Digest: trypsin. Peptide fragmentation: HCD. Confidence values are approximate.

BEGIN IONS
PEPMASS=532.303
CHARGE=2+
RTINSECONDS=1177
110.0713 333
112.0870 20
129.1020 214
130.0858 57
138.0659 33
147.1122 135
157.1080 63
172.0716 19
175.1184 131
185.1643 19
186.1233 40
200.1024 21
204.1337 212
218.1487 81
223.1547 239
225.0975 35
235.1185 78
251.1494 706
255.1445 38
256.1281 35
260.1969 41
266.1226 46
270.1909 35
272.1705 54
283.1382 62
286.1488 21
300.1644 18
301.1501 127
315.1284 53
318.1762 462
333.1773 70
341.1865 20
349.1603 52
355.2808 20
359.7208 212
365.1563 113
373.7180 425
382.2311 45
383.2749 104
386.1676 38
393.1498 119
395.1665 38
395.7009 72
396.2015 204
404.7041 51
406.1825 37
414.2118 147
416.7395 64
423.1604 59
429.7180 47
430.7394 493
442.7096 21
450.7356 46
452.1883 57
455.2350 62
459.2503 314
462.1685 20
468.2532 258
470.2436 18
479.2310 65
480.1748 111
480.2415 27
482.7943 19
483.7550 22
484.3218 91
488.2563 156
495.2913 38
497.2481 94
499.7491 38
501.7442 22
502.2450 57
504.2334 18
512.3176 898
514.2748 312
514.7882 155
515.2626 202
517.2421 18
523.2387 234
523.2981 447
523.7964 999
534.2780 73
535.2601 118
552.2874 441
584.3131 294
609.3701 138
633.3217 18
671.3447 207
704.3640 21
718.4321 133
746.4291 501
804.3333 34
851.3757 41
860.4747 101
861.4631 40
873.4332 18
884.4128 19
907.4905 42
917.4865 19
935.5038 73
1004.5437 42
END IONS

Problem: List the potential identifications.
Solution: RILEPHNGK
Confidence in the match: very high
Runners-up: none close

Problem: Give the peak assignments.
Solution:
110.0713: immonium H
112.0870: immonium R-17
129.1020: y1-18
130.0858: y1-17
147.1122: y1
172.0716: int(NG)
186.1233: y2-18
204.1337: y2
235.1185: int(PH)
270.1909: b2
300.1644: y3-18
301.1501: y3-17
318.1762: y3
349.1603: int(PHN)
355.2808: a3
373.7180: b6(2+)
383.2749: b3
406.1825: int(PHNG)
430.7394: b7(2+)
450.7356: b8-17(2+)
455.2350: y4
459.2503: b8(2+)
484.3218: a4
495.2913: b4-17
512.3176: b4
523.2981: p-18(2+)
535.2601: y5-17
552.2874: y5
609.3701: b5
718.4321: a6
746.4291: b6
860.4747: b7
907.4905: y8
917.4865: b8

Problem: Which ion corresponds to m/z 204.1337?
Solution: m/z 204.1337 is due to y2, that is, the last 2 residues (GK), charge 1+.